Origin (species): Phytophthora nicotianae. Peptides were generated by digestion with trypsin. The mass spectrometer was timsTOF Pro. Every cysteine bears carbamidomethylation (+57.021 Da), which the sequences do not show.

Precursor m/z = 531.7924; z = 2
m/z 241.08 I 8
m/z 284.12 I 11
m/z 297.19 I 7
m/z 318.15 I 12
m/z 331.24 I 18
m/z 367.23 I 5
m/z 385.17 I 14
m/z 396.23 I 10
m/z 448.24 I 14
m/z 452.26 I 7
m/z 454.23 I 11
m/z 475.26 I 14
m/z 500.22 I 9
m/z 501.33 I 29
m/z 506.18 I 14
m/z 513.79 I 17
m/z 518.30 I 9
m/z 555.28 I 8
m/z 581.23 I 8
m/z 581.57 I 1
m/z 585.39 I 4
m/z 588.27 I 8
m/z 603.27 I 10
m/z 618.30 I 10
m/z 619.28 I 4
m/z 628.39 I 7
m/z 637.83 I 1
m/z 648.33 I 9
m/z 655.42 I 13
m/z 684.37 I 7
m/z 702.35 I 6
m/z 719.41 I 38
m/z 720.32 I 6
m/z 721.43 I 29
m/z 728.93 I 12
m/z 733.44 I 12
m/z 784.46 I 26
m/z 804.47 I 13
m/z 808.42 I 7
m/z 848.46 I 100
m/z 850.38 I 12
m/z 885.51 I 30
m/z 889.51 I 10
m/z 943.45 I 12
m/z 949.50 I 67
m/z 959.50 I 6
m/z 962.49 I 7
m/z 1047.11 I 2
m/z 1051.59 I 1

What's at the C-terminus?
The residue is lysine (K).

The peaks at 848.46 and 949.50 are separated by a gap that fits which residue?
The observed gap, 101.04, agrees with the residue mass of threonine (T), 101.05.

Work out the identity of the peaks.
y3 331.24; y5 501.33; y7 719.41; y8 848.46; y9 949.50; y9^2 475.26; b6 619.28; y7-CH4SO 655.42; y8-CH4SO 784.46; y9-CH4SO 885.51; int(M[+15.9949]GL) 318.15

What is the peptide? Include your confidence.
LTEAM[+15.9949]GLAIK
Estimated confidence: 0.95
Could also be: -

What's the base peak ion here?
The peak at m/z 848.46 belongs to y8, i.e. the last 8 residues (EAMGLAIK), charge 1+.

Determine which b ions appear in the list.
b6.

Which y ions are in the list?
y3, y5, y7, y8 and y9.